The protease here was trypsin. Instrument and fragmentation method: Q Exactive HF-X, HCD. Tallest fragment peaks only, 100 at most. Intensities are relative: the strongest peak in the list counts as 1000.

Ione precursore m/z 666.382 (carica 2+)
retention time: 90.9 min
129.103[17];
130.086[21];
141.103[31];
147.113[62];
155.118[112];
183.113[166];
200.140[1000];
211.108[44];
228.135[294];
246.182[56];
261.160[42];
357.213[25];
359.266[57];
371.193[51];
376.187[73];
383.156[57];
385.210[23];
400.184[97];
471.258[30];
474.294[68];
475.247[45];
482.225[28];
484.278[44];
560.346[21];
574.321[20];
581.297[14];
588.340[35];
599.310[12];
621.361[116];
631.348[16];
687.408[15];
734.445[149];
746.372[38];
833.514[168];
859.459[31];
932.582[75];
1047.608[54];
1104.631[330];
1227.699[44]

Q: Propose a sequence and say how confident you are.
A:
1. NLGDVVLFDIVK [confident, 99%]

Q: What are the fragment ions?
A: 129.103: y1-H2O; 130.086: y1-NH3; 147.113: y1; 200.140: a2; 211.108: b2-NH3; 228.135: b2; 246.182: y2; 261.160: int. LF; 359.266: y3; 371.193: int. GDVV; 376.187: int. LFD; 383.156: b4-NH3; 385.210: int. LGDV; 400.184: b4; 474.294: y4; 482.225: b5-NH3; 581.297: b6-NH3; 621.361: y5; 734.445: y6; 833.514: y7; 932.582: y8; 1047.608: y9; 1104.631: y10

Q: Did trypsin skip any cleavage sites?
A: The peptide contains none.

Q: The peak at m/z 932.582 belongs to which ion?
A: The peak at m/z 932.582 comes from y8, that is, the last 8 residues (VVLFDIVK), charge 1+.

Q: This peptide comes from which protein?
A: L-lactate dehydrogenase (PF3D7_1324900, Q76NM3), residues 27 to 38.